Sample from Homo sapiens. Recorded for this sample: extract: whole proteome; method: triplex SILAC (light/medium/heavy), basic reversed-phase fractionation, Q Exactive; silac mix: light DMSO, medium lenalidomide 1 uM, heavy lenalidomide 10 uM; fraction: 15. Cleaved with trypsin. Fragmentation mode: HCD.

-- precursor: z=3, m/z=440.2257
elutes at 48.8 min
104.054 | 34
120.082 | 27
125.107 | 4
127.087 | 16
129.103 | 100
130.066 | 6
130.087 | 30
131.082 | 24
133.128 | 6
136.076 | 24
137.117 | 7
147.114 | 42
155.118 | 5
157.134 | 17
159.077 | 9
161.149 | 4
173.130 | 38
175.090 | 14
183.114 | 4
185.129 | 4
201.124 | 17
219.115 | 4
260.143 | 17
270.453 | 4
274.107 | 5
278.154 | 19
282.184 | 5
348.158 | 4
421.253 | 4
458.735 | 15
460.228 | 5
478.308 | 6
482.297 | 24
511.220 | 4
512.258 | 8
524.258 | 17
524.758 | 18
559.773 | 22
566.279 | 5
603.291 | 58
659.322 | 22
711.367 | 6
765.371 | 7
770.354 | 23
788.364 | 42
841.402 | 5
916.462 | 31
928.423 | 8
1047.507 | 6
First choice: LSAMKEFAYMK, probability 99%
Modified residues: none; Elemental formula: C60H95N13O16S2; Calculated mass: 1317.6461 Da; Cleavages seen: 9 of 10; From protein: Serine/threonine-protein kinase RIO2 (RIOK2, Q9BVS4); Location: 156-166; Observed mass: 1317.655 Da; Order taken from the database: A8-Y9
Assignments:
* 104.054 = immonium M
* 120.082 = immonium F
* 129.103 = y1-H2O
* 130.087 = y1-NH3
* 131.082 = int SA-CO
* 136.076 = immonium Y
* 147.114 = y1
* 159.077 = int SA
* 173.130 = a2
* 183.114 = b2-H2O
* 201.124 = b2
* 219.115 = int FA
* 260.143 = y2-H2O
* 278.154 = y2
* 348.158 = int EFA
* 458.735 = y7++
* 460.228 = int AMKE
* 511.220 = int EFAY
* 512.258 = y4
* 524.258 = y8++
* 524.758 = y8++ M+1
* 559.773 = y9++
* 603.291 = y10++
* 659.322 = y5
* 770.354 = y6-H2O
* 788.364 = y6
* 916.462 = y7
* 1047.507 = y8